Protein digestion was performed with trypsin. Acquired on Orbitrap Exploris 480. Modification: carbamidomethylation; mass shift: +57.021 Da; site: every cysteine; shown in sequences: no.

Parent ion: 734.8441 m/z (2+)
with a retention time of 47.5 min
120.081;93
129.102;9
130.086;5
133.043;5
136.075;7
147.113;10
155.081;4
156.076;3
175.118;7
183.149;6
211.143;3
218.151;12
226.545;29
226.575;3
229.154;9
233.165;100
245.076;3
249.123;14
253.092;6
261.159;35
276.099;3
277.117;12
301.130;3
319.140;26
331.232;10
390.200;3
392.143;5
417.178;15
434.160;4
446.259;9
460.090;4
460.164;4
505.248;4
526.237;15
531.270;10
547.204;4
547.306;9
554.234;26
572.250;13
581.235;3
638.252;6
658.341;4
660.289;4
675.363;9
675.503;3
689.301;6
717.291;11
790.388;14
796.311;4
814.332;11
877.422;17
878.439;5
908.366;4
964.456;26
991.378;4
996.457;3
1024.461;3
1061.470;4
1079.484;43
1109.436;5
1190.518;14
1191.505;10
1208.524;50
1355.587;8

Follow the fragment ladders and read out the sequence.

The precursor, m/z 734.8441 with charge state 2+, has neutral mass 1467.674 Da.

y series from the C-terminal end, starting value H2O + H+ (19.018):
y1 147.113: +128.095 = K
y2 218.151: +71.038 = A
y3 331.232: +113.081 = L/I
y4 446.259: +115.027 = D
y5 547.306: +101.047 = T
y6 675.363: +128.057 = Q
y7 790.388: +115.025 = D
y8 877.422: +87.034 = S
y9 964.456: +87.034 = S
y10 1079.484: +115.028 = D
y11 1208.524: +129.040 = E
y12 1355.587: +147.063 = F
MH+ - last y ion: 113.09 = L/I

b series, read from the N-terminus, beginning at a proton (1.007):
b2 261.159: +260.152 = possibly F + L/I
b3 390.200: +129.041 = E

Answer: the peptide is LFEDSSDQTDLAK, with calculated mass 1467.673 Da. The masses do not tell L from I, so that choice is not read from the ladders.

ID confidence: 0.99
Fragment matches:
Imm-F: 120.081
y1-H2O: 129.102
y1-NH3: 130.086
y1: 147.113
y2: 218.151
a2: 233.165
internal-ED: 245.076
internal-FE-CO: 249.123
b2: 261.159
internal-FE: 277.117
y3: 331.232
b3: 390.200
internal-FED: 392.143
y4: 446.259
internal-DQTD: 460.164
y5: 547.306
y6-NH3: 658.341
y6: 675.363
y7: 790.388
y8: 877.422
y9: 964.456
y10-H2O: 1061.470
y10: 1079.484
y11-H2O: 1190.518
y11-NH3: 1191.505
y11: 1208.524
y12: 1355.587